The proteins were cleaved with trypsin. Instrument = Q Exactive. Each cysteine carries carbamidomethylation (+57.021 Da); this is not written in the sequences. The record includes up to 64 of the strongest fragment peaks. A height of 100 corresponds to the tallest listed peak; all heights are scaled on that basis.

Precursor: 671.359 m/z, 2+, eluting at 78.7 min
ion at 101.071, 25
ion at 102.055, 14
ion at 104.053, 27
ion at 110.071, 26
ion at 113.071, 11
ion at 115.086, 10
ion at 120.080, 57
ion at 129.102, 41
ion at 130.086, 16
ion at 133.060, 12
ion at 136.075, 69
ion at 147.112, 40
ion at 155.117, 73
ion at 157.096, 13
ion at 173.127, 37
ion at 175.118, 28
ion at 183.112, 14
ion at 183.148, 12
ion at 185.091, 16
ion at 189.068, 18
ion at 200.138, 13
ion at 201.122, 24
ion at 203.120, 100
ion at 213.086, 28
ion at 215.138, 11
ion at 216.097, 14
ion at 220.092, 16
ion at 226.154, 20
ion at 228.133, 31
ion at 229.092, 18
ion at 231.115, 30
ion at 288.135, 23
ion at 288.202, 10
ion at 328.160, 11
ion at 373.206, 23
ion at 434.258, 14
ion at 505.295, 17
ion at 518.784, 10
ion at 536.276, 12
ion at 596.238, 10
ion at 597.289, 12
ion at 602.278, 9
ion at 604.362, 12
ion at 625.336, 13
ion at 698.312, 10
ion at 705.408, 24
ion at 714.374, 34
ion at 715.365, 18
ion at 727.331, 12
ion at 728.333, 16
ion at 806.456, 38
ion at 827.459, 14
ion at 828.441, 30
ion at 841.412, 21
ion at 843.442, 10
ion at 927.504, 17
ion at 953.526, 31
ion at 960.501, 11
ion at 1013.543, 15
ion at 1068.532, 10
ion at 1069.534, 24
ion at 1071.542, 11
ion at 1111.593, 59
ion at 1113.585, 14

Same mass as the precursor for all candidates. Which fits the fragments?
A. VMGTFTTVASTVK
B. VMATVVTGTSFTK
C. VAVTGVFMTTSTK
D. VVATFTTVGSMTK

Best fit: A
Matched b and y ions stand at 10 for A, 3 for B, 1 for C and 1 for D.

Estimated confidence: high, 99%
Peaks accounted for: {"y1": 147.112, "y4": 434.258, "y5": 505.295, "y6": 604.362, "y7": 705.408, "y8": 806.456, "y9": 953.526, "y11": 1111.593, "b2": 231.115, "b3": 288.135, "y1-H2O": 129.102, "y1-NH3": 130.086, "y10-H2O++": 518.784, "a2": 203.120, "int. TTVA": 373.206, "Imm-M": 104.053, "Imm-F": 120.080}